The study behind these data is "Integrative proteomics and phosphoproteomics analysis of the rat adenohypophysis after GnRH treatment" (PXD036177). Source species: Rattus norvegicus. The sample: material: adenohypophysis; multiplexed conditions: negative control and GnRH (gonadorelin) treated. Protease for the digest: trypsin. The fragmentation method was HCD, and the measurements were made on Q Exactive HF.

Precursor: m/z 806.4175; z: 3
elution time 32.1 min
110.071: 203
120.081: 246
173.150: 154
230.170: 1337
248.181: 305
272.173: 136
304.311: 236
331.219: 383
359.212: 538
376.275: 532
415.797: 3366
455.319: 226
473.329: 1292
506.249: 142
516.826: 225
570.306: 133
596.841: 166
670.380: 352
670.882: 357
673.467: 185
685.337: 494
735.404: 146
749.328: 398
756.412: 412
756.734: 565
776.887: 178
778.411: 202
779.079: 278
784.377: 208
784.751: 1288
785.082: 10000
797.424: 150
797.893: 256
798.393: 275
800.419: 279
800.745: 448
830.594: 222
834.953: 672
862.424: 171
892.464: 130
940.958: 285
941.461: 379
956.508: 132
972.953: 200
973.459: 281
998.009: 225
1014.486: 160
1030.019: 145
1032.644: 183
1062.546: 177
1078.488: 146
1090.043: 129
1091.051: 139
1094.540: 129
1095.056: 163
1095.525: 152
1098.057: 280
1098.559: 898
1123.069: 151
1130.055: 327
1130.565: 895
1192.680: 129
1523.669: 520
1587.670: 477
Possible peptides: {"[TMT6plex]-EM[Oxidation]QDLSEFC[Carbamidomethyl]SDK[TMT6plex]PK[TMT6plex]": "near certain"}
Monoisotopic mass: 2416.2223 Da; Precursor mass error: +3.5 ppm; Matched intensity: 71%; Protein match: PAT complex subunit CCDC47 (Ccdc47, Q5U2X6); Neutral mass: 2416.231 Da
Identified fragments: y1 = 376.275, y2 = 473.329, y3 = 830.594, y3++ = 415.797, y5 = 1032.644, y5++ = 516.826, y6 = 1192.680, y6++ = 596.841, y7++ = 670.380, y9++ = 778.411, y10++ = 834.953, y11++ = 892.464, y12++ = 956.508, y13++ = 1030.019, b1 = 359.212, b2 = 506.249, b4 = 749.328, b5 = 862.424, b7 = 1078.488, b11 = 1587.670, b12++ = 972.953, y2-H2O = 455.319, b3-CH4SO = 570.306, b4-CH4SO = 685.337, a1 = 331.219, precursor-CH4SO+++ = 785.082, precursor-H2O+++ = 800.419, precursor-NH3+++ = 800.745, F immonium = 120.081, tag ion = 230.170, y7++ M+1 = 670.882, b12++ M+1 = 973.459